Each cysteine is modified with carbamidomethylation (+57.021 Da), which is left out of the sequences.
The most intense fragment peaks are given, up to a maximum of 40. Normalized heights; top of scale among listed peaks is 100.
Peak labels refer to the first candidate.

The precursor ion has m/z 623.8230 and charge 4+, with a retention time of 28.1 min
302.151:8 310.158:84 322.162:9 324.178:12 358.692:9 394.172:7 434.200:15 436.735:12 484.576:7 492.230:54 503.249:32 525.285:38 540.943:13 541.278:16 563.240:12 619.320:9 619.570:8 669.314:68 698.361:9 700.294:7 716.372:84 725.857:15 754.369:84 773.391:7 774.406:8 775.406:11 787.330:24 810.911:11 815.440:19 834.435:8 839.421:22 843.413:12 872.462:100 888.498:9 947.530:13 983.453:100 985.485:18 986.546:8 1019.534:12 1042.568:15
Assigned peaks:
  434.200 y4
  563.240 y5
  700.294 y6
  787.330 y7
  394.172 y7++
  983.453 y9
  492.230 y9++
  669.314 y10++
  725.857 y11++
  754.369 y12++
  503.249 y12+++
  810.911 y13++
  540.943 y13+++
  839.421 y14++
  716.372 b6
  358.692 b6++
  815.440 b7
  872.462 b8
  436.735 b8++
  1042.568 b10
  773.391 b20+++
  698.361 b6-H2O
  619.320 p-H2O++++
  619.570 p-NH3++++
  525.285 int. GIK(+226.08)
  541.278 y13+++ M+1
Putative IDs:
1. IRFPSDVGLGIK(+226.08)PVSHEGSDR (90%)
PTMs: biotinylation on K12 | Calculated monoisotopic mass: 2491.2642 Da | Error: -0.5 ppm | Intensity explained: 78% | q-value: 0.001 | Neutral mass: 2491.263 Da

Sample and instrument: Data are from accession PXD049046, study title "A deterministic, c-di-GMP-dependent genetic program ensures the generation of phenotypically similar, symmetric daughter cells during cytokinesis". Sample from Myxococcus xanthus. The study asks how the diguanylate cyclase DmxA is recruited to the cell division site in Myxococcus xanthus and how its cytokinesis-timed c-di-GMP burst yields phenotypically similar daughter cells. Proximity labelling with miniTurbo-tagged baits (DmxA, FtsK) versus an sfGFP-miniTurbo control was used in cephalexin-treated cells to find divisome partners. Experimental condition: material: cells; treatment: biotin 100 µM and cephalexin 35 µg/ml; time: 4 h; medium: 1% CTT liquid medium; extract: streptavidin enrichment of biotinylated proteins, on-bead tryptic digest. Cleavage enzyme: trypsin. The fragmentation method was HCD, and the measurements were made on Orbitrap Exploris 480.